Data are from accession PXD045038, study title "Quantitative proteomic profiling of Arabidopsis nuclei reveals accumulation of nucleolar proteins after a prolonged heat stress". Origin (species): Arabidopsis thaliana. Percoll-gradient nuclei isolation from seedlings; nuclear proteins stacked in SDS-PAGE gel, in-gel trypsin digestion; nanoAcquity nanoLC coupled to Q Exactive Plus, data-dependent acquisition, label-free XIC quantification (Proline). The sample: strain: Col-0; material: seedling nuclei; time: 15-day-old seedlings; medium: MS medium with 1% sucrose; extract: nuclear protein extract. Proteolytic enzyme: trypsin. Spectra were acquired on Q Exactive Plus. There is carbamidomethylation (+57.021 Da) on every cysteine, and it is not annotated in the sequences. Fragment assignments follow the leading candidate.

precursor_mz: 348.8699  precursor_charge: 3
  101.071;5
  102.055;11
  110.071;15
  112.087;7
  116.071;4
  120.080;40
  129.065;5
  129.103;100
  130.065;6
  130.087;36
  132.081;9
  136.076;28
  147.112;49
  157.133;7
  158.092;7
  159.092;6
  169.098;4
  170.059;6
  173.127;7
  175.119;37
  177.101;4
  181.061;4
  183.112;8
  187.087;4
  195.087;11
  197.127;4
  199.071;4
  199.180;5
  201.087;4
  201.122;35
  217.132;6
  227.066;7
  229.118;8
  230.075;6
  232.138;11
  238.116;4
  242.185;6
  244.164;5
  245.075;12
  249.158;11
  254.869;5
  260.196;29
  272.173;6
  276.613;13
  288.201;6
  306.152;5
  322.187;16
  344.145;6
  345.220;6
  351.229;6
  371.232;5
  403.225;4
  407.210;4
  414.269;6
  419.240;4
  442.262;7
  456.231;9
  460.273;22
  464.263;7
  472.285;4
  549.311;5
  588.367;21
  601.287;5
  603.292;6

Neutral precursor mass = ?
Computed: 1043.588 Da. Method: (m/z − 1.00728) × 3.

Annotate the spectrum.
102.055 immonium E, 129.103 y1-H2O, 130.087 y1-NH3, 147.112 y1, 201.122 a2, 229.118 b2, 242.185 y2-H2O, 260.196 y2, 344.145 b3, 351.229 y6^2+, 371.232 y3-H2O, 442.262 y4-H2O, 460.273 y4, 464.263 y8-H2O^2+, 588.367 y5

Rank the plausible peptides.
VEDIKAELK
ID confidence: 99%